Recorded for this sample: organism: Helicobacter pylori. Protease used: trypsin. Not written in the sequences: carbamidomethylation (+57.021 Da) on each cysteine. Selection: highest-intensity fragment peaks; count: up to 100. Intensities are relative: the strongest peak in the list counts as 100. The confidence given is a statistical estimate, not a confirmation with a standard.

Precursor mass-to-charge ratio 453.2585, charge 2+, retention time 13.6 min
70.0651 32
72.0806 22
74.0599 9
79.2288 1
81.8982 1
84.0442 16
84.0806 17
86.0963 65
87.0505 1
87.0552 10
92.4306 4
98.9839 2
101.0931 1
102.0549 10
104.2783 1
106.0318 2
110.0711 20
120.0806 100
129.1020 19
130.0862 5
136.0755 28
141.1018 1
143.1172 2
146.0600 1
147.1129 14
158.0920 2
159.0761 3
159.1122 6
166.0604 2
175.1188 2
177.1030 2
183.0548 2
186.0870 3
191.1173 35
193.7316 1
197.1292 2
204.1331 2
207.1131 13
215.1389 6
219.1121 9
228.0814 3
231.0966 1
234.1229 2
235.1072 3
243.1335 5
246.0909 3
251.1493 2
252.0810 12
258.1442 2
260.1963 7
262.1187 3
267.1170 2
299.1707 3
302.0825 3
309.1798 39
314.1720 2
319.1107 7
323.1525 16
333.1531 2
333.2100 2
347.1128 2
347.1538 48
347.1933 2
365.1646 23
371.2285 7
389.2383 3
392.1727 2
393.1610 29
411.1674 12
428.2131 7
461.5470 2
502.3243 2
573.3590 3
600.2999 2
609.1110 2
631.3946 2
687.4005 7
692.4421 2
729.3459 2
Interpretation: AFNAIELK
Reliability: almost certain
Mods: none | Chemical formula: C42H68N10O12 | Theoretical neutral mass: 904.5018 Da | Precursor mass error: +0.7 ppm | Backbone bonds with an ion: 6 of 7 | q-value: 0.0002 | Measured neutral mass: 904.502 Da
Ions assigned: 84.04 imm(E-H2O), 84.08 imm(K-NH3), 86.10 imm(L/I), 87.06 imm(N), 102.05 imm(E), 120.08 imm(F), 129.10 y1-H2O+, 130.09 y1-NH3+, 147.11 y1+, 191.12 a2+, 219.11 b2+, 260.20 y2+, 299.17 internal NAI, 314.17 internal AIE, 333.15 b3+, 371.23 y3-H2O+, 389.24 y3+, 428.21 internal NAIE, 502.32 y4+, 573.36 y5+, 687.40 y6+